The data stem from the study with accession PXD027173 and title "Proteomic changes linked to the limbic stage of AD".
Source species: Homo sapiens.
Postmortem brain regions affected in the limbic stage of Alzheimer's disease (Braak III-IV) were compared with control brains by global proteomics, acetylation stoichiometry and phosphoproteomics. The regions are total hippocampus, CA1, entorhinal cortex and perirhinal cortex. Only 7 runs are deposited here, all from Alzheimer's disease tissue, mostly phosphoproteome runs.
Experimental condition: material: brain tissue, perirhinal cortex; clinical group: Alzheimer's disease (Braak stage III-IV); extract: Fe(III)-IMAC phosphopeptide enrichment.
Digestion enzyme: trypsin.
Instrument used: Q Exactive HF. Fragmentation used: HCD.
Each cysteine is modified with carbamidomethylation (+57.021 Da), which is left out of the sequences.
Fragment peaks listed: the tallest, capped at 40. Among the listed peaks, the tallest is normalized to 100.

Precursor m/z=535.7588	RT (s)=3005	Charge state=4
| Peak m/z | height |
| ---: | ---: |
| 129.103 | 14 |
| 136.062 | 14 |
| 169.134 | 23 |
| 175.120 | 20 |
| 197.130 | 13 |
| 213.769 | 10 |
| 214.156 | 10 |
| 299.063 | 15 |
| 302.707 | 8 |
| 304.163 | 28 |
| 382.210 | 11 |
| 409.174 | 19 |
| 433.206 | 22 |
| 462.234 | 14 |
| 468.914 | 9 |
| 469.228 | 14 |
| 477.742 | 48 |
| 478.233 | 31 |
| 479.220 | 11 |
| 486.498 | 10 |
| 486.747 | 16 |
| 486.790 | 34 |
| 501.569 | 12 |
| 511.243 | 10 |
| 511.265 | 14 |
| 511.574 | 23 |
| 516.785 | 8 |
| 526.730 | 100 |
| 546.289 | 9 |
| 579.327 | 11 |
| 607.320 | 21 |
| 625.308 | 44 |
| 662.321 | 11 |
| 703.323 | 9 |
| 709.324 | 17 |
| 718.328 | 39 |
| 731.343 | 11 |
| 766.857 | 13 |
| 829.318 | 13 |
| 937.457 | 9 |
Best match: VPS(ph)KEDDKEIDLEHLHR (confidence 0.90)
Modifications: phosphorylation on S3; Calculated monoisotopic mass: 2138.9998 Da; Intensity explained: 11%; Bond coverage: 4 of 16; Source protein: Glutamate receptor ionotropic, delta-2 (GRID2, O43424); Position in protein: 863-879; Neutral mass: 2139.006 Da; Residues whose order the peaks leave open: V1-P2, S3-D6, D7-E9, I10-H16
Labelled peaks: 169.134 = a2 | 175.120 = y1 | 197.130 = b2 | 468.914 = y11³⁺ | 511.265 = precursor-H3PO4⁴⁺ | 516.785 = y8²⁺